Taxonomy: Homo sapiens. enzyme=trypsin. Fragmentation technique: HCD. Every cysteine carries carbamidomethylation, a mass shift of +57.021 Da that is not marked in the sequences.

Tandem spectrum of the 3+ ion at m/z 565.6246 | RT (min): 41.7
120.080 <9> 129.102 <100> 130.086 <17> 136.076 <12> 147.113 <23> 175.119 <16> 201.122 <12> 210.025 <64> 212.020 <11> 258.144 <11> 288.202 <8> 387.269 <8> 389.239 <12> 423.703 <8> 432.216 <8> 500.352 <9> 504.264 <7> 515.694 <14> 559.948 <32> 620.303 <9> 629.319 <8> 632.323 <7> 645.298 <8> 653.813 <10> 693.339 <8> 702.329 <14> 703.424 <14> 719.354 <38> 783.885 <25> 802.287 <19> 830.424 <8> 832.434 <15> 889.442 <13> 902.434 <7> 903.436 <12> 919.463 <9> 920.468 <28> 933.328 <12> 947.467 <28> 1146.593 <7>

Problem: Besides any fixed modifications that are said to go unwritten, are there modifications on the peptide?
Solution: Yes. Mods: deamidation on N7.

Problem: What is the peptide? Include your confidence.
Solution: KYEQAKN[Deamidated]ISQDLEK
Certainty: firm, 99%

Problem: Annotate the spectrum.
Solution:
| m/z | ion |
|---|---|
| 129.102 | y1-H2O |
| 130.086 | y1-NH3 |
| 136.076 | Y immonium |
| 147.113 | y1 |
| 201.122 | int IS |
| 258.144 | y2-H2O |
| 389.239 | y3 |
| 423.703 | b7-NH3++ |
| 432.216 | b7++ |
| 504.264 | y4 |
| 559.948 | prec-NH3+++ |
| 620.303 | b5 |
| 629.319 | y11-NH3++ |
| 632.323 | y5 |
| 645.298 | b11-NH3++ |
| 653.813 | b11++ |
| 693.339 | y12-H2O++ |
| 702.329 | y6-NH3 |
| 719.354 | y6 |
| 783.885 | y13++ |
| 832.434 | y7 |
| 947.467 | y8 |
| 1146.593 | y10 |